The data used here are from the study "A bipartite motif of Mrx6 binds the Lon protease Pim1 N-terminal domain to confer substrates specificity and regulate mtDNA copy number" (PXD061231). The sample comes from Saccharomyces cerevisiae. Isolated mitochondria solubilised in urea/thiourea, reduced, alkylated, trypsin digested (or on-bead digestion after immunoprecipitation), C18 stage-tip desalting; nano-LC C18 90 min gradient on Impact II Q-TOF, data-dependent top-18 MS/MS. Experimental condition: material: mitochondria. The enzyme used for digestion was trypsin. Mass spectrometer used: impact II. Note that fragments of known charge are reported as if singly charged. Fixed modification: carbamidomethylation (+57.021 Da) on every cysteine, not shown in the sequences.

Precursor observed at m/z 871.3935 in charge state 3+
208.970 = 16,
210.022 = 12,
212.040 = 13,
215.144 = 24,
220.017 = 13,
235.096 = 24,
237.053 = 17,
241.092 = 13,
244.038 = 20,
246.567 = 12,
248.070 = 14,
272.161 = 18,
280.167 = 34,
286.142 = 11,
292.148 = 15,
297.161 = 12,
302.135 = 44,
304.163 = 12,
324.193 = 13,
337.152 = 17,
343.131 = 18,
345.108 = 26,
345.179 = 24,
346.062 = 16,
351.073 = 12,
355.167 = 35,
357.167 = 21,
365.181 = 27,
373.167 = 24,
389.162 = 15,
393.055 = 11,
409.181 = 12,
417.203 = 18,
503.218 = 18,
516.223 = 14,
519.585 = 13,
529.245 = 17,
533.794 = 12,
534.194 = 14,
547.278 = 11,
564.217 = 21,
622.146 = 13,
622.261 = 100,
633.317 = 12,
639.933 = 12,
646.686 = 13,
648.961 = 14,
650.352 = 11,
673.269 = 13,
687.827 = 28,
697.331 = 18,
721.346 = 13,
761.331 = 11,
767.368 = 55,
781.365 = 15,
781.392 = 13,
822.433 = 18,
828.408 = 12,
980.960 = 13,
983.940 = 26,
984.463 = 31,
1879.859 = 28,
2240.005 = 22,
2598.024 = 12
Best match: DVSACISSGSFQHDGMIVVPCSMK
Confidence in the match: strong, 90%
Modified residues: only the fixed ones | Molecular formula: C108H174N30O37S4 | Monoisotopic mass: 2611.1539 Da | Precursor mass error: +1.8 ppm | Share of listed intensity explained: 28% | Bond coverage: 7 of 23 | Order not fixed by the main ion series: D1-S3, C5-I6, S8-V18, P20-C21, S22-K24
Identified fragments:
208.970 = 16 <unknown>,
210.022 = 12 <unknown>,
212.040 = 13 <unknown>,
215.144 = 24 <unknown>,
220.017 = 13 <unknown>,
235.096 = 24 <unknown>,
237.053 = 17 <unknown>,
241.092 = 13 <unknown>,
244.038 = 20 <unknown>,
246.567 = 12 <unknown>,
248.070 = 14 <unknown>,
272.161 = 18 <unknown>,
280.167 = 34 <unknown>,
286.142 = 11 <unknown>,
292.148 = 15 <unknown>,
297.161 = 12 <unknown>,
302.135 = 44 <b3>,
304.163 = 12 <unknown>,
324.193 = 13 <unknown>,
337.152 = 17 <unknown>,
343.131 = 18 <unknown>,
345.108 = 26 <unknown>,
345.179 = 24 <a4>,
346.062 = 16 <unknown>,
351.073 = 12 <unknown>,
355.167 = 35 <b4-H2O>,
357.167 = 21 <unknown>,
365.181 = 27 <y3>,
373.167 = 24 <b4>,
389.162 = 15 <unknown>,
393.055 = 11 <unknown>,
409.181 = 12 <unknown>,
417.203 = 18 <unknown>,
503.218 = 18 <unknown>,
516.223 = 14 <unknown>,
519.585 = 13 <unknown>,
529.245 = 17 <unknown>,
533.794 = 12 <unknown>,
534.194 = 14 <unknown>,
547.278 = 11 <unknown>,
564.217 = 21 <unknown>,
622.146 = 13 <unknown>,
622.261 = 100 <y5>,
633.317 = 12 <unknown>,
639.933 = 12 <unknown>,
646.686 = 13 <unknown>,
648.961 = 14 <unknown>,
650.352 = 11 <unknown>,
673.269 = 13 <unknown>,
687.827 = 28 <unknown>,
697.331 = 18 <unknown>,
721.346 = 13 <y6>,
761.331 = 11 <unknown>,
767.368 = 55 <unknown>,
781.365 = 15 <unknown>,
781.392 = 13 <unknown>,
822.433 = 18 <unknown>,
828.408 = 12 <unknown>,
980.960 = 13 <unknown>,
983.940 = 26 <y18²⁺>,
984.463 = 31 <unknown>,
1879.859 = 28 <y17>,
2240.005 = 22 <y20>,
2598.024 = 12 <unknown>